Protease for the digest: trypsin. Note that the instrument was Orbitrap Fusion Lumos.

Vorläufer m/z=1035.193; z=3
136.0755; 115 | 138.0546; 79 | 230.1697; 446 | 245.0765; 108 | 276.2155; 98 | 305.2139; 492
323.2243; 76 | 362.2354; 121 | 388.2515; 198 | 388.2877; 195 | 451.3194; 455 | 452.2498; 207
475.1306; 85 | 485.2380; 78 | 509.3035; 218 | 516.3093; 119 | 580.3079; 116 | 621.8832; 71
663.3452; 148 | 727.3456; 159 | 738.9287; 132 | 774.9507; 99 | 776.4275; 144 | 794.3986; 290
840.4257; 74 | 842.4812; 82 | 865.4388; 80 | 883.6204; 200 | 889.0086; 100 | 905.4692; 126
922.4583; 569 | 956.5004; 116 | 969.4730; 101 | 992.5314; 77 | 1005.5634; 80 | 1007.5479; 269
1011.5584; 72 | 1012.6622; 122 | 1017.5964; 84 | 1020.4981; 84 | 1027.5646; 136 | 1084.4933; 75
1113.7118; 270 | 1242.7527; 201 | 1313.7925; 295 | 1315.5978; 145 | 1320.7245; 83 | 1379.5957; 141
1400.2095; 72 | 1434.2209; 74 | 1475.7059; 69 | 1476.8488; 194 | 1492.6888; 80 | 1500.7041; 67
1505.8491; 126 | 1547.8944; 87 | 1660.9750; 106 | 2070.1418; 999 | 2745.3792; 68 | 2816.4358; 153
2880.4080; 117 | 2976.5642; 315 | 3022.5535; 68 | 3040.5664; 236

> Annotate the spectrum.
451.3194 y1 | 883.6204 y2 | 1012.6622 y3 | 1113.7118 y4 | 1242.7527 y5 | 621.8832 y5^2+ | 1313.7925 y6 | 1476.8488 y7 | 738.9287 y7^2+ | 1547.8944 y8 | 1660.9750 y9 | 452.2498 b1 | 580.3079 b2 | 727.3456 b3 | 840.4257 b4 | 969.4730 b5 | 1084.4933 b6 | 516.3093 b2-CH4SO | 663.3452 b3-CH4SO | 776.4275 b4-CH4SO | 905.4692 b5-CH4SO | 1020.4981 b6-CH4SO | 1379.5957 b9-CH4SO | 475.1306 internal-DEDD | 136.0755 immonium Y | 305.2139 intact tag

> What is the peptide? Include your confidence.
- [TMTpro]-M[Oxidation]QM[Oxidation]LEDEDDLAYAETEK[TMTpro]K[TMTpro], probability 99%

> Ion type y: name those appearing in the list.
y1, y2, y3, y4, y5, y6, y7, y8 and y9.

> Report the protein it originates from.
Cytoplasmic dynein 1 heavy chain 1 (Dync1h1, Q9JHU4), residues 4344 to 4361.

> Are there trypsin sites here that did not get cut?
1: after K17.